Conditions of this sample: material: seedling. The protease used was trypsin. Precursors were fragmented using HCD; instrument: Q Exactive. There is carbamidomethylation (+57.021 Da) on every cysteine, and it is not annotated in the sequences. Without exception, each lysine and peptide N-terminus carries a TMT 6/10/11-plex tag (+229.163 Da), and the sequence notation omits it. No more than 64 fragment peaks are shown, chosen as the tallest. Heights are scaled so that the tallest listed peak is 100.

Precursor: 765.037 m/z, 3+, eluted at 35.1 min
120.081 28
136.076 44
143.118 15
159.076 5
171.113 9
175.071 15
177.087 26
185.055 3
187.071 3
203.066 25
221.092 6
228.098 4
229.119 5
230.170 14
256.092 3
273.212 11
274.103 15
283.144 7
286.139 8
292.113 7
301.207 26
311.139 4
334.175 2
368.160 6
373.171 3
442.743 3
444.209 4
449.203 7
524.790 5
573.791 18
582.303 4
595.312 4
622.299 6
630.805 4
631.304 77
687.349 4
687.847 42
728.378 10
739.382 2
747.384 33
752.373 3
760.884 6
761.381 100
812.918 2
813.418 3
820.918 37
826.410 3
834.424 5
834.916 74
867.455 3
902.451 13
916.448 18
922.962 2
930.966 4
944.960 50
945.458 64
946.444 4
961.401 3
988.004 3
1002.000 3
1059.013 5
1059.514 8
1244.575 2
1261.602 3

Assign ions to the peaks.
120.08 -> imm F, 136.08 -> imm Y, 143.12 -> internal GI-CO, 159.08 -> y2-H2O, 171.11 -> internal GI, 175.07 -> internal DS-CO, 177.09 -> y2, 185.06 -> internal DS-H2O, 203.07 -> internal DS, 221.09 -> internal YG, 229.12 -> internal DL, 230.17 -> whole tag, 273.21 -> a1, 274.10 -> y3-H2O, 283.14 -> internal FY-CO, 286.14 -> internal GID, 292.11 -> y3, 301.21 -> b1, 311.14 -> internal FY, 334.18 -> internal YGI, 368.16 -> internal FYG, 373.17 -> internal GIDS, 442.74 -> b6 2+, 444.21 -> y5-H2O, 449.20 -> internal YGID, 573.79 -> b8 2+, 622.30 -> b9-H2O 2+, 631.30 -> b9 2+, 687.85 -> b10 2+, 728.38 -> b5, 752.37 -> b11-H2O 2+, 761.38 -> b11 2+, 834.92 -> b12 2+, 867.46 -> b6-NH3, 916.45 -> b13 2+, 944.96 -> b14 2+, 945.46 -> b14 2+ iso1, 1059.01 -> b16 2+, 1059.51 -> b16 2+ iso1, 1244.58 -> b9-NH3, 1261.60 -> b9

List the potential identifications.
1. APTNDRFDDLFFYGIDSA	0.99

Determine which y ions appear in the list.
y2 and y3.